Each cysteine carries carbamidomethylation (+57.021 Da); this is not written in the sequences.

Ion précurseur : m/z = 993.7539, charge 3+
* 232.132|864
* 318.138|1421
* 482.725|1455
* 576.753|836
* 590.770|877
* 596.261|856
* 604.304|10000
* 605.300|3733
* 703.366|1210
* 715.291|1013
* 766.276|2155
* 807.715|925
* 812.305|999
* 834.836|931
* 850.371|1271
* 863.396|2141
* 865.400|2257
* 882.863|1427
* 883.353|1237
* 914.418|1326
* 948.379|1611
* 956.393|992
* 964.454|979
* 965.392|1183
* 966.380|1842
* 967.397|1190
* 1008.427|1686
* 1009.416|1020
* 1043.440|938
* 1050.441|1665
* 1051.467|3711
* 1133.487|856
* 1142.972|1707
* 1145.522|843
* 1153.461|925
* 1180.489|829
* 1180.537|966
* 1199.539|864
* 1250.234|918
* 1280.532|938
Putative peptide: QANCEYSIWQGDESLFSTCVPSTSGR
Chance of being right: 90%
Alternative assignments: none close
Modifications: only the fixed ones
Elemental formula: C125H187N35O46S2
Error: -13.8 ppm
Explained intensity: 49%
Cleavages seen: 9 of 25
Residues the ladder does not order: Q1-Y6, S7-I8, G11-F16, P21-R26
Identified fragments: y_6 = 604.304, y_10 = 1051.467, b_6 = 766.276, y_8 = 863.396, b_8 = 966.380, b_8-H2O = 948.379, y_9²⁺ = 482.725, y_17²⁺ = 914.418, y_16²⁺ = 850.371, y_7 = 703.366, y_9 = 964.454, y_11-H2O = 1180.537, b_10 = 1280.532, y_11-H2O²⁺ = 590.770

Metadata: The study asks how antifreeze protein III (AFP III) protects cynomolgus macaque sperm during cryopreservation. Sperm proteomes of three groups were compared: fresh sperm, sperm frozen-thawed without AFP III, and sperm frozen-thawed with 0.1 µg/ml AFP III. Sample conditions: organism: Macaca fascicularis; material: sperm. Protein cleavage by trypsin. The peptides were measured on timsTOF Pro.